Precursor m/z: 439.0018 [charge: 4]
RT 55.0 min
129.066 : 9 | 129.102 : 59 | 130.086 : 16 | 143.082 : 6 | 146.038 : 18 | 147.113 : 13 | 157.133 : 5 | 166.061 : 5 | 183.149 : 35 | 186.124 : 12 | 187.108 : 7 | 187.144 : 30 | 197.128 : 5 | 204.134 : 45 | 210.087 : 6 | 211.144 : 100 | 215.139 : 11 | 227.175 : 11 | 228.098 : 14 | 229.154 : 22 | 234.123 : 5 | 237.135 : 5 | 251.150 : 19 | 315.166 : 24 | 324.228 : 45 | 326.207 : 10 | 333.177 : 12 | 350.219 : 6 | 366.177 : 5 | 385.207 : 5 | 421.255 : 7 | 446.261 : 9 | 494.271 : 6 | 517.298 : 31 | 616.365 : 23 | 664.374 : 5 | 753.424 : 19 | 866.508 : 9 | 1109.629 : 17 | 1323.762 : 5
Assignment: AGSTLTIKDLHVAIEGK
How sure: 99%
PTMs: none | Elemental formula: C77H133N21O25 | Calculated monoisotopic mass: 1751.9781 Da | Precursor mass error: -0.0 ppm | Protein: FeS assembly ATPase SufC (sufC, A0A0B6A9V2) | Position in protein: 2-18 | Taxon: Priestia megaterium | Residues whose order the peaks leave open: A1-G2, S3-L5, T6-I7, K8-D9
Explained peaks: [(129.066, "b_2"), (129.102, "y_1-H2O"), (130.086, "y_1-NH3"), (147.113, "y_1"), (186.124, "y_2-H2O"), (187.108, "y_2-NH3"), (204.134, "y_2"), (315.166, "y_3-H2O"), (333.177, "y_3"), (350.219, "internal-LHV"), (366.177, "internal-DLH"), (421.255, "internal-LHVA"), (446.261, "y_4"), (494.271, "internal-KDLH"), (517.298, "y_5"), (616.365, "y_6"), (753.424, "y_7"), (866.508, "y_8"), (1109.629, "y_10"), (1323.762, "y_12")]

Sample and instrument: The sample under study is from Priestia megaterium NBRC 15308 = ATCC 14581. Digested with trypsin. The instrument in this experiment was Q Exactive.